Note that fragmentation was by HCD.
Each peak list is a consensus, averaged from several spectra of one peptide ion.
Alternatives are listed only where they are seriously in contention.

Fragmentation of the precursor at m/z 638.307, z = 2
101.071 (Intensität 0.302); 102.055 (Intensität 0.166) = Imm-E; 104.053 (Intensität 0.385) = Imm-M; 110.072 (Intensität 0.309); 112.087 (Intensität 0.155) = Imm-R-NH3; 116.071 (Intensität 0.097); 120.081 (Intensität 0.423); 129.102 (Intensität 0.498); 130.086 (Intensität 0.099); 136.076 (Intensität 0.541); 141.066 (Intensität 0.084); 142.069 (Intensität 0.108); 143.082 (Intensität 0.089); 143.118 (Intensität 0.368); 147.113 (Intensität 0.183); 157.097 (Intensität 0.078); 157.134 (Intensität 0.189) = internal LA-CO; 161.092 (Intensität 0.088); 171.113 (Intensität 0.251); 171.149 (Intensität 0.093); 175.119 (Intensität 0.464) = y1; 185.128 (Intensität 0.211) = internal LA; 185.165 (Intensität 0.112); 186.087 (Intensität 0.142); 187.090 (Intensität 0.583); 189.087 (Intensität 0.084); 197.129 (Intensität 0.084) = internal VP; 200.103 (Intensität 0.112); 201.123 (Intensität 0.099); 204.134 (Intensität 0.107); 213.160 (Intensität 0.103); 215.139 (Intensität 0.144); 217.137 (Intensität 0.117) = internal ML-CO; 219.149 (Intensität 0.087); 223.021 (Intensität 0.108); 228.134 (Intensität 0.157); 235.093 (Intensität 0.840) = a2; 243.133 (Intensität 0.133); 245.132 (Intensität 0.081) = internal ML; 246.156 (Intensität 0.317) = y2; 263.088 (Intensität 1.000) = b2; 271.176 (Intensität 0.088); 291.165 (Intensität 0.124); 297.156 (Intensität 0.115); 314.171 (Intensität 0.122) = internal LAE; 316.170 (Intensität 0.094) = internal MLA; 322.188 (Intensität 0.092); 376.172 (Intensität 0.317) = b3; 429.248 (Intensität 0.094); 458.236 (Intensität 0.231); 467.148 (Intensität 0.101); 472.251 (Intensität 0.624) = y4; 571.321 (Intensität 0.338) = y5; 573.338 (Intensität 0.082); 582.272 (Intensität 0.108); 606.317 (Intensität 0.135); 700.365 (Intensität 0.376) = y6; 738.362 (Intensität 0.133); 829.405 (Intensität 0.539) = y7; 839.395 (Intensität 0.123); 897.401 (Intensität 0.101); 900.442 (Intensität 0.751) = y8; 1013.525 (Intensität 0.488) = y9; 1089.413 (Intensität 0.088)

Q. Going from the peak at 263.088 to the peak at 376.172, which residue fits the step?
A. Observed difference: 113.084. Matching residue: leucine or isoleucine (L/I). Residue mass: 113.084.

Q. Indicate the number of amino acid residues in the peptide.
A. The peptide is 11 residues long.

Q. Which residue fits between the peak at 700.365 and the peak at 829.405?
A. A residue mass of 129.043, that of glutamate (E), matches the observed gap of 129.040.

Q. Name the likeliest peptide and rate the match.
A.
  MMLAEEVPEAR 99%